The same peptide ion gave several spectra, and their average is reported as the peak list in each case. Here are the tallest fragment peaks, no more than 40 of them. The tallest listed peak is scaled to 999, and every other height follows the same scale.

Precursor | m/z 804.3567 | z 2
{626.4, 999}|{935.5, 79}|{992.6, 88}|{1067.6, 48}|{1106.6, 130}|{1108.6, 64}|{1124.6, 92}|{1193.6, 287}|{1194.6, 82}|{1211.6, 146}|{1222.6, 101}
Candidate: AAGVSGGGGGGSS[Phospho]PPEGVK, probability 65%; else AAGVSGGGGGGS[Phospho]SPPEGVK, probability 20%
Peak annotations, assuming the first:
626.4	y6+
1067.6	y13-H3PO4+
1108.6	y12+
1124.6	y14-H3PO4+
1211.6	y15-H3PO4+
1222.6	y14+

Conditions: The sample material stems from Zea mays. Fragmentation = HCD. Fragments were measured at unit resolution, so match them within 0.5 m/z.